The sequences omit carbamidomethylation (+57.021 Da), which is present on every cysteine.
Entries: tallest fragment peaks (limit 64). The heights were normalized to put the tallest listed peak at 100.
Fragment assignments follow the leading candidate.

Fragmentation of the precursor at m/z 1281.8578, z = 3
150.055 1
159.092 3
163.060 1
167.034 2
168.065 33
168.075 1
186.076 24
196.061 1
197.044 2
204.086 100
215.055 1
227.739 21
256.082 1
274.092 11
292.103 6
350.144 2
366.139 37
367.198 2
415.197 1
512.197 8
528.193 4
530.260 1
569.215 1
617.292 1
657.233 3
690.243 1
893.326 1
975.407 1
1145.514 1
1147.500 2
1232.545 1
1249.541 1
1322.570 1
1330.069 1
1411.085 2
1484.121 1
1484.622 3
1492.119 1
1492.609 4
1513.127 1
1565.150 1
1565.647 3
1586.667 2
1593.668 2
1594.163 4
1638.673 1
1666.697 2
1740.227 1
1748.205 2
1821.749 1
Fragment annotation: 367.20: y3 | 530.26: y4 | 617.29: y5 | 975.41: y8 | 1145.51: y10 | 1232.55: y11 | 415.20: b3 | 168.07: HexNAc-2H2O | 186.08: HexNAc-H2O | 204.09: HexNAc | 366.14: HexHexNAc | 512.20: HexHexNAcFuc | 528.19: Hex2HexNAc | 1147.50: Y1(2+) | 1330.07: Y3(2+) | 1411.09: Y4(2+) | 1492.12: Y5(2+) | 159.09: imm. W | 1492.61: Y5(2+) 13C
Sequences that fit: {"LDWLGNCSGLNDESYGYK carrying about 1753 Da of N-glycan of unsettled composition": 0.90}

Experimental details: The digesting enzyme was trypsin. Dissociation method: HCD.